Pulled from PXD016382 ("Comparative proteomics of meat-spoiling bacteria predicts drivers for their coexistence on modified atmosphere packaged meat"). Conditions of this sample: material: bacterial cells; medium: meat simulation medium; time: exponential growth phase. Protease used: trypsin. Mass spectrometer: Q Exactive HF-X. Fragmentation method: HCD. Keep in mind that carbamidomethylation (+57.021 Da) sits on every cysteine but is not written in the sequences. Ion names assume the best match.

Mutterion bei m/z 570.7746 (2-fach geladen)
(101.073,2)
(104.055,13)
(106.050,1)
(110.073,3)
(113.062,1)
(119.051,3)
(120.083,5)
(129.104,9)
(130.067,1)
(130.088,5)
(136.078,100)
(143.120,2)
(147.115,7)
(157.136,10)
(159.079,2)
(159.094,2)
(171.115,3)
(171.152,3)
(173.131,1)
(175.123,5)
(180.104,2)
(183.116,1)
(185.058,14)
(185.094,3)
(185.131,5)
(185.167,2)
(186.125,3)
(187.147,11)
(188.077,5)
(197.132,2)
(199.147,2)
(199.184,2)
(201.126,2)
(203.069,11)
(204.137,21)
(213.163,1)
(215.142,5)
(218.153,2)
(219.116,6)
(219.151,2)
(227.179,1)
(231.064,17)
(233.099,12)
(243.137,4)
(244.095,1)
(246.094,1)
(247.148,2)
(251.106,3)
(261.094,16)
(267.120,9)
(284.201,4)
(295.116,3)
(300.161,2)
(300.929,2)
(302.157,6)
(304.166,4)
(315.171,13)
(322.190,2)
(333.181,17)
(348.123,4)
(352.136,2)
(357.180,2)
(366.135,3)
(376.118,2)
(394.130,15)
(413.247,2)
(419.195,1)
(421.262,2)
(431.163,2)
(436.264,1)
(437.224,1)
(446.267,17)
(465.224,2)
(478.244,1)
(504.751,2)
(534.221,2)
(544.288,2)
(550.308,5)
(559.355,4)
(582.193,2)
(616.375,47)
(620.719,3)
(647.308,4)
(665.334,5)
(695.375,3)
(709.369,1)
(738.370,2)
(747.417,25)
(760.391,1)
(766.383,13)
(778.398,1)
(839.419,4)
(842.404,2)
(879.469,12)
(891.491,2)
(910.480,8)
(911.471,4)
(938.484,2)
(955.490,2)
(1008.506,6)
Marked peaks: 147.115 y1+, 204.137 y2+, 333.181 y3+, 446.267 y4+, 559.355 y5+, 616.375 y6+, 747.417 y7+, 910.480 y8+, 231.064 b2+, 394.130 b3+, 582.193 b5+, 129.104 y1-H2O+, 130.088 y1-NH3+, 186.125 y2-H2O+, 315.171 y3-H2O+, 504.751 y9-NH3++, 376.118 b3-H2O+, 203.069 a2+, 366.135 a3+, 143.120 internal GI-CO, 171.115 internal GI, 199.184 internal II-CO, 215.142 internal IE-CO, 227.179 internal II, 243.137 internal IE, 267.120 internal YM-CO, 284.201 internal GII, 295.116 internal YM, 300.161 internal IEG, 302.157 internal MGI, 352.136 internal YMG, 413.247 internal GIIE, 465.224 internal YMGI, 104.055 M immonium, 136.078 Y immonium
Leading candidate: DDYMGIIEGK
Chance of being right: 99%
Modifications: none
Calculated monoisotopic mass: 1139.5169 Da
Error: +15.6 ppm
Matched intensity: 63%
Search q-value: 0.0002